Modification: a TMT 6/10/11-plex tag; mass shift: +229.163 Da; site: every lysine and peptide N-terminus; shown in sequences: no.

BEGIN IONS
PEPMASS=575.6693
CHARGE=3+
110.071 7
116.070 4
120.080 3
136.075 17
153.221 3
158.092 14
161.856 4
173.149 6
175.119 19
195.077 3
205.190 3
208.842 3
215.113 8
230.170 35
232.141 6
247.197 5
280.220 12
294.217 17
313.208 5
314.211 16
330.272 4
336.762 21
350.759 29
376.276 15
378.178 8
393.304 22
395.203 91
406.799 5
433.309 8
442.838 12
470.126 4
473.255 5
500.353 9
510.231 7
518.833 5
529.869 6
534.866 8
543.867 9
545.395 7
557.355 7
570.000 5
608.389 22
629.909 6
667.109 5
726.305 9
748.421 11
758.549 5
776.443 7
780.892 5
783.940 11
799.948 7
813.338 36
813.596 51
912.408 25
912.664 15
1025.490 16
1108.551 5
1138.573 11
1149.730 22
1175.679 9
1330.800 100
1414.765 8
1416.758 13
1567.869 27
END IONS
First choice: KLLVSSEDYGR [very strong, 99%]
Modified residues: only the fixed ones | Elemental formula: C71[13C]8H131N17[15N]2O23 | Calculated mass: 1723.9874 Da | Explained intensity: 63% | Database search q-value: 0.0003
Annotation:
- 175.119: y1
- 232.141: y2
- 395.203: y3
- 510.231: y4
- 726.305: y6
- 813.338: y7
- 912.408: y8
- 1025.490: y9
- 1138.573: y10
- 294.217: b1++
- 350.759: b2++
- 813.596: b3
- 912.664: b4
- 500.353: b5++
- 543.867: b6++
- 608.389: b7++
- 1330.800: b8
- 158.092: y1-NH3
- 215.113: y2-NH3
- 378.178: y3-NH3
- 534.866: b6-H2O++
- 570.000: p-NH3+++
- 136.075: imm. Y
- 230.170: cleaved tag

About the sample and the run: The analysed material came from Canis lupus familiaris. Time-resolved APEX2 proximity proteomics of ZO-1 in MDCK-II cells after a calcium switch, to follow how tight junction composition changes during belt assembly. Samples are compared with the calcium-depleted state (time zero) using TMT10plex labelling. Recorded for this sample: strain: MDCK-II. Protein digestion was performed with trypsin. Spectra from Orbitrap Fusion Lumos.